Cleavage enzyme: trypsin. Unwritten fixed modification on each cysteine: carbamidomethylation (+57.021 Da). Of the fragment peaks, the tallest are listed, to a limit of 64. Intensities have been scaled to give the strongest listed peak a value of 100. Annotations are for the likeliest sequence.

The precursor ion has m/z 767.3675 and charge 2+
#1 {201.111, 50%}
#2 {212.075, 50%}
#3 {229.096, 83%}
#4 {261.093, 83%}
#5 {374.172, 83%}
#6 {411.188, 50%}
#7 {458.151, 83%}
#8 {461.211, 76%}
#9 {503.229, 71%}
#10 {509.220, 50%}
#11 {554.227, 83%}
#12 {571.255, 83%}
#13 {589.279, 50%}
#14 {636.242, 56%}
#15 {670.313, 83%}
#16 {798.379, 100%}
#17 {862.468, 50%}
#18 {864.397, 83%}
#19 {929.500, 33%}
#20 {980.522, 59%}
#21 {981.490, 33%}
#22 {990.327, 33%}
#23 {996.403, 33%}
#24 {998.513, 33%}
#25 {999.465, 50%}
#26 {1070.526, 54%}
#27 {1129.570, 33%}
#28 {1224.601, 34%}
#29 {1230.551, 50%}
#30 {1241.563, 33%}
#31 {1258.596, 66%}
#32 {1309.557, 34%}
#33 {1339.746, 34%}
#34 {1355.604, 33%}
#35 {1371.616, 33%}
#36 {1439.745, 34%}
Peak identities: y8 864.40 | b2 +NN 229.10 | b5 +NDL 571.26 | b6 +V 670.31 | b7 +Q 798.38 | b9 +SI 998.51 | b11 +ME 1258.60 | b5-NH3 554.23 | b9-NH3 981.49 | b11-NH3 1241.56 | int(SIME) 461.21
Call: NNNDLVQSIMELSG
Conf.: 90%
Modified residues: none | Formula: C62H104N18O25S | Calculated monoisotopic mass: 1532.7141 Da | Matched intensity: 38% | Bonds covered: 6 of 13 | Neutral mass: 1532.720 Da